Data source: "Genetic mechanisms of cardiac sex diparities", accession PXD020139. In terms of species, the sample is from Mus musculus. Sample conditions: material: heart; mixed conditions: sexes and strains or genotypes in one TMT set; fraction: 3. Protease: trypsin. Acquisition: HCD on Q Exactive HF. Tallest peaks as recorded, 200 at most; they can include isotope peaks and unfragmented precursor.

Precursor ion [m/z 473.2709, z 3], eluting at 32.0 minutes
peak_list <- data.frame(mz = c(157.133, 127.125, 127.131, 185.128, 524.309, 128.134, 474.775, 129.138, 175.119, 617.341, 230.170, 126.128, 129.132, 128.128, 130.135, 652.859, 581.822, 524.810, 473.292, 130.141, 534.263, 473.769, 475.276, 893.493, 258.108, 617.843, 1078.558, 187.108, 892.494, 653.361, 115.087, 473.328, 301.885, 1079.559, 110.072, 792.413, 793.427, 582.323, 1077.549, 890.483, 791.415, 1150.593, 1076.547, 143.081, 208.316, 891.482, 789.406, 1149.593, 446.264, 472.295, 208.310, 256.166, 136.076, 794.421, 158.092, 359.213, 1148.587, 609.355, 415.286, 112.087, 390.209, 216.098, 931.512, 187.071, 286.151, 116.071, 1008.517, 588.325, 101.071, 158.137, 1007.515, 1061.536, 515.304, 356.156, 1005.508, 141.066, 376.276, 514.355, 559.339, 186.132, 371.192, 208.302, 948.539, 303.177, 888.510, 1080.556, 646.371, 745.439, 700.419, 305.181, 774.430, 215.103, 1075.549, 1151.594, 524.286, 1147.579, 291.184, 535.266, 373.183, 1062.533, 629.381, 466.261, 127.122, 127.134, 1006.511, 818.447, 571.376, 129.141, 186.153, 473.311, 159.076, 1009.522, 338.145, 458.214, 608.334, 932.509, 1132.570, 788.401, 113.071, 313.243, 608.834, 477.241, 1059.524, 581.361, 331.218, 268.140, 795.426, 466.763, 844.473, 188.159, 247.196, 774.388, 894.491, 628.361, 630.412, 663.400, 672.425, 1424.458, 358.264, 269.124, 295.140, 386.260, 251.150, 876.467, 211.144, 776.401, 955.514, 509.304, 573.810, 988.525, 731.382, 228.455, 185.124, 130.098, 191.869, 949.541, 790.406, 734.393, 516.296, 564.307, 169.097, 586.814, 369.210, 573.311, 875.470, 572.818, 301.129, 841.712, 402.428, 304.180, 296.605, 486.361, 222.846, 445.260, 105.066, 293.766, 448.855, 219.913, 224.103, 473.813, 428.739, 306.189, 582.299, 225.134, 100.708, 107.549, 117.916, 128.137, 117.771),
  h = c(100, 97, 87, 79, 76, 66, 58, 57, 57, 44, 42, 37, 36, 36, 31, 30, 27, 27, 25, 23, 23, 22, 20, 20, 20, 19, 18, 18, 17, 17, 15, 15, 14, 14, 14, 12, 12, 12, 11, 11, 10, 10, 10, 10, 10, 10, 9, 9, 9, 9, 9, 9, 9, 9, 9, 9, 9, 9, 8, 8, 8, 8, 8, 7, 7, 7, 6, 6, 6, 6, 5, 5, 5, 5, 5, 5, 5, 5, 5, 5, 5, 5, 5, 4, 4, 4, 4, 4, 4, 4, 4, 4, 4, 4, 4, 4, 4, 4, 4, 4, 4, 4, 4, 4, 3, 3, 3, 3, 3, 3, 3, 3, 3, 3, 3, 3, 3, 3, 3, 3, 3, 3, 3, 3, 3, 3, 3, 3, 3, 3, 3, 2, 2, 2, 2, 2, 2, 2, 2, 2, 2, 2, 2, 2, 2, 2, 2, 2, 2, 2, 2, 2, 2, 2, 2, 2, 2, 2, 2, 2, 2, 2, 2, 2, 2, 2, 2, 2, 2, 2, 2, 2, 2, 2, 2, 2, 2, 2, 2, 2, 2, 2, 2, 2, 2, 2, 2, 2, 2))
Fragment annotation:
  101.071 imm Q
  112.087 imm R-17
  115.087 internal AA-28
  126.128 tag reporter
  127.122 tag reporter
  127.125 tag reporter
  127.131 tag reporter
  127.134 tag reporter
  128.128 tag reporter
  128.134 tag reporter
  128.137 tag reporter
  129.132 tag reporter
  129.138 tag reporter
  129.141 tag reporter
  130.135 tag reporter
  130.141 tag reporter
  143.081 internal AA
  157.133 a2
  158.092 y1-17
  158.137 a2 isotope
  159.076 internal AD-28
  175.119 y1
  185.128 b2
  186.132 b2 isotope
  187.071 internal AD
  187.108 internal DV-28
  215.103 internal DV
  216.098 internal SQ
  230.170 whole tag
  256.166 b3
  258.108 internal AAD
  286.151 y2-17
  303.177 y2
  304.180 y2 isotope
  371.192 b4
  373.183 y3-17
  390.209 y3
  415.286 internal GK(tmt)
  446.264 y6^2
  466.261 y7-17^2
  466.763 y7-17^2 isotope
  477.241 y4
  514.355 internal VGK(tmt)
  515.304 y8-18^2
  524.309 y8^2
  524.810 y8^2 isotope
  534.263 y5
  535.266 y5 isotope
  559.339 internal GK(tmt)GS
  571.376 internal VGK(tmt)G
  572.818 y9-18^2
  573.311 y9-17^2
  573.810 y9-17^2 isotope
  581.822 y9^2
  582.323 y9^2 isotope
  608.334 y10-18^2
  608.834 y10-18^2 isotope
  617.341 y10^2
  617.843 y10^2 isotope
  629.381 internal DVGK(tmt)
  652.859 y11^2
  653.361 y11^2 isotope
  931.512 y7-17
  932.509 y7-17 isotope
  948.539 y7
  949.541 y7 isotope
Proposed peptides:
#1 LAADVGK(tmt)GSSQR	0.99
Elemental formula: C56[13C]4H105N18[15N]O20
Share of listed intensity explained: 65%
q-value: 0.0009
Protein: ADP/ATP translocase 1 (Slc25a4, P48962)
Taxon: Mus musculus
Neutral mass: 1416.791 Da